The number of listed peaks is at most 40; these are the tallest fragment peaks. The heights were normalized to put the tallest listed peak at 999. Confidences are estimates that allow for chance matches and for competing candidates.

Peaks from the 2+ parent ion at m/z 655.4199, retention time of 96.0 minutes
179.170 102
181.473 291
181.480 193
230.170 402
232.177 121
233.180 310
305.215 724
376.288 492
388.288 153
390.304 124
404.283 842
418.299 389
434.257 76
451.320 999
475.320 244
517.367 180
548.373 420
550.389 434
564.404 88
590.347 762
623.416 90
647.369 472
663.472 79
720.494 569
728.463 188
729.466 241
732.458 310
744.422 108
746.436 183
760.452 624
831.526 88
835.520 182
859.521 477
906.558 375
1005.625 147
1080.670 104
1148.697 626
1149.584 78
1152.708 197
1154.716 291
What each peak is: 451.320 y1 +K[+304.2071] | 550.389 y2 +V | 663.472 y3 +L | 720.494 y4 +G | 835.520 y5 +D | 906.558 y6 +A | 404.283 b1 +[+304.2071]-V | 475.320 b2 +A | 590.347 b3 +D | 647.369 b4 +G | 760.452 b5 +L | 859.521 b6 +V | 376.288 a1 | 732.458 a5 | 831.526 a6 | 305.215 cleaved tag
Possible peptides:
1. [+304.2071]-VADGLVK[+304.2071], 0.99
Calculated mass: 1308.8262 Da; Precursor mass error: -0.8 ppm; Matched intensity: 60%; Bond coverage: 6 of 6; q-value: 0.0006; Measured neutral mass: 1308.825 Da

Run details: The study's record names Homo sapiens and Mus musculus. Conditions of this sample: run type: fraction series; material: hippocampus; tmt channels: wild type and Crbn knockout mice (4 each); fraction: 10. Proteolytic enzyme: trypsin. The mass spectrometer used was Orbitrap Eclipse, with HCD as the fragmentation method.